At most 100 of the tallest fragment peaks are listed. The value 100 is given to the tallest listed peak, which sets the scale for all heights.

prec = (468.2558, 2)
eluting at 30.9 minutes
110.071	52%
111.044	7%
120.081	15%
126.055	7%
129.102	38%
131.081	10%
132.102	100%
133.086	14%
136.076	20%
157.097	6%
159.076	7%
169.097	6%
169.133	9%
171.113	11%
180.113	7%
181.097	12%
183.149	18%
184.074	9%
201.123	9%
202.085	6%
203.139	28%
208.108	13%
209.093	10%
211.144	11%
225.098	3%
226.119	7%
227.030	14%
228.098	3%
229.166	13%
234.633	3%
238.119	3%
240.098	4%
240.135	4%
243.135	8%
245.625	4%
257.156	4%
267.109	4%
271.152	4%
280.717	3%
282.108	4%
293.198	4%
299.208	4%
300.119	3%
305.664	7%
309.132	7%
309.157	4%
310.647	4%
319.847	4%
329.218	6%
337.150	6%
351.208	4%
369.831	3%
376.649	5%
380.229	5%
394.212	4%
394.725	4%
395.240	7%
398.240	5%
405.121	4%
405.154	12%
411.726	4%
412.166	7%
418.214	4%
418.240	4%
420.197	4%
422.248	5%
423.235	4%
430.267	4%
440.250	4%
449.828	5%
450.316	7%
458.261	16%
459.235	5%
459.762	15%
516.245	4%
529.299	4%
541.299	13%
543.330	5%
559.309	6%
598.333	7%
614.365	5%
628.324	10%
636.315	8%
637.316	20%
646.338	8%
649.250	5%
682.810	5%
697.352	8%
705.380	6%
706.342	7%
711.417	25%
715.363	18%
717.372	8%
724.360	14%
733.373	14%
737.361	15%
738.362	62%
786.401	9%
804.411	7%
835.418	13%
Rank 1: KSLETSSAL (99%)
Elemental formula: C39H70N10O16
Matched intensity: 25%
Taxon: Homo sapiens
Order taken from the database: K1-L3
Ion assignments: {"132.102": "y1", "203.139": "y2", "271.152": "b5-18^2", "329.218": "b3", "430.267": "a4", "440.250": "b4-18", "458.261": "b4", "541.299": "b5-18", "559.309": "b5", "628.324": "b6-18", "646.338": "b6", "705.380": "a7", "715.363": "b7-18", "733.373": "b7", "786.401": "b8-18", "804.411": "b8"}

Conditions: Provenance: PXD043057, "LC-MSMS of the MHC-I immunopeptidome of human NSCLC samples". Derived from Homo sapiens. Conditions of this sample: material: lung tumor tissue; clinical group: non-small cell lung carcinoma; extract: MHC class I immunoprecipitation (W6/32), eluted peptides. Enzyme: none (no digestion step). The mass spectrometer was orbitrap.